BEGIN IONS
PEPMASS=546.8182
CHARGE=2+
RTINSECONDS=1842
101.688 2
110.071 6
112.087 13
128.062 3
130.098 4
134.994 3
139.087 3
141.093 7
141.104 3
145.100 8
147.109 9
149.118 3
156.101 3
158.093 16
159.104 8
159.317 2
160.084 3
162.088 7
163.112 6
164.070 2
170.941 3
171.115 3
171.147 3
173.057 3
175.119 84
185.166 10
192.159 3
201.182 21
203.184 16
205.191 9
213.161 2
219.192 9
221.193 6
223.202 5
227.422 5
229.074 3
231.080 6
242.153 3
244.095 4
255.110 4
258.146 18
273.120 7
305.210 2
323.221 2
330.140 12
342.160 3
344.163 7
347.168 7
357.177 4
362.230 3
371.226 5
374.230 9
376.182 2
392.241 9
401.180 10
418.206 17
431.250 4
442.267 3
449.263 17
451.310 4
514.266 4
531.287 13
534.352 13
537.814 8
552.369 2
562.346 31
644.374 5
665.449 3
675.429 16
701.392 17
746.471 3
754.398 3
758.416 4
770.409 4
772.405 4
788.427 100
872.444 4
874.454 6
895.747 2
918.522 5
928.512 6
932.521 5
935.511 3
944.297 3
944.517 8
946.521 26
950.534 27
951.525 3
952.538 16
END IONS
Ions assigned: 175.119 [y1 +R], 347.168 [y3 +GD], 418.206 [y4 +A], 531.287 [y5 +L], 644.374 [y6 +L], 701.392 [y7 +G], 392.241 [b1 +(+304.21)-S], 449.263 [b2 +G], 562.346 [b3 +L], 675.429 [b4 +L], 746.471 [b5 +A], 918.522 [b7 +GD], 158.093 [y1-NH3], 273.120 [y2-NH3], 330.140 [y3-NH3], 401.180 [y4-NH3], 514.266 [y5-NH3], 431.250 [b2-H2O], 534.352 [a3], 537.814 [prec-H2O++], 244.095 [internal-AGD], 357.177 [internal-LAGD], 112.087 [imm(R-NH3)], 305.210 [intact tag]
First choice: (+304.21)-SGLLAGDR
Posterior probability: 0.98
Modifications: an iTRAQ 8-plex tag on the N-terminus
Elemental formula: C39[13C]7H81N14[15N]O15
Monoisotopic mass: 1091.6242 Da
Intensity explained: 40%
Backbone bonds with an ion: 6 of 7
From protein: Na(+)/H(+) exchange regulatory cofactor NHE-RF1 (NHERF1, A0A8C2S455)
Position in protein: 51-58
Organism: Capra hircus
Precursor neutral mass: 1091.622 Da

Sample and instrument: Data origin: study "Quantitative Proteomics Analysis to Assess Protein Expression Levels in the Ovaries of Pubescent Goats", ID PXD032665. Material from Capra hircus was analysed. Sample details: strain: Anhui white goat; material: ovary; itraq mix: prepubertal and pubertal ovaries. Protease: trypsin. Spectra were acquired on Q Exactive HF.